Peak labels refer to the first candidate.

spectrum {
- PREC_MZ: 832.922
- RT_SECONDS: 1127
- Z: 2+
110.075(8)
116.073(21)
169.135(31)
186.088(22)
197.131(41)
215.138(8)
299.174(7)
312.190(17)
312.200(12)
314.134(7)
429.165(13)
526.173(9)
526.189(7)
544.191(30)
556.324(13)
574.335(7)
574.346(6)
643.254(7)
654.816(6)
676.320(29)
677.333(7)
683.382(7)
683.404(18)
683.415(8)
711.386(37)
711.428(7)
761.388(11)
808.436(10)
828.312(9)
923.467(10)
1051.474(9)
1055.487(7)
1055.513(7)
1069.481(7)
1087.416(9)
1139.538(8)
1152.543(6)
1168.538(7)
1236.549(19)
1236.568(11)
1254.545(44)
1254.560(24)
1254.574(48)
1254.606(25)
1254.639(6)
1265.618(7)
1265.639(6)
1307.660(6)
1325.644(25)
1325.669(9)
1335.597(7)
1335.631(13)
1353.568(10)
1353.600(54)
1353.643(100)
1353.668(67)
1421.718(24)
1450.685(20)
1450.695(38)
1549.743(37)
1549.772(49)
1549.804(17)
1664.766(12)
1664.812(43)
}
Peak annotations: 1353.643 (b12); 1549.772 (b14); 1254.574 (b11); 1450.695 (b13); 711.386 (b6); 544.191 (int. PDTDD); 1325.644 (a12); 186.088 (b2); 312.190 (y3); 1335.631 (b12-H2O); 556.324 (b5-H2O); 1236.568 (b11-H2O); 923.467 (b8); 808.436 (b7); 1139.538 (b10); 215.138 (y2); 574.335 (b5); 677.333 (b12²⁺); 643.254 (int. PDTDDV); 314.134 (int. PDT); 299.174 (b3)
Proposed peptides: {"GQLKFHPDTDDVPVP": "99%"}
Elemental formula: C75H113N19O24
Backbone bonds with an ion: 11 of 14
Protein: Nucleobindin-1 (NUCB1, Q02818)
Measured neutral mass: 1663.829 Da
Residues the ladder does not order: G1-Q2, K4-F5, T9-D10

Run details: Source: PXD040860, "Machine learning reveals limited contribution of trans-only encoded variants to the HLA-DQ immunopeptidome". Derived from Homo sapiens. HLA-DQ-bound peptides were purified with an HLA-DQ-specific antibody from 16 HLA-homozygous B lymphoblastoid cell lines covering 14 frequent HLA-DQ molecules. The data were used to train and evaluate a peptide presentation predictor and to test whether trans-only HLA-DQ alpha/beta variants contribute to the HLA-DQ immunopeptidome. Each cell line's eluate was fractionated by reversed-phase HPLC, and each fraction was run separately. Sample details: run type: fraction series; strain: IHW09084; material: HLA-homozygous B lymphoblastoid cells; medium: RPMI with 15% fetal bovine serum and sodium pyruvate; extract: HLA-DQ-bound peptides (SPVL3 antibody affinity eluate); fraction: RP-HPLC fraction 21. Digestion: none; peptides measured without protease treatment. Instrument | TripleTOF 5600.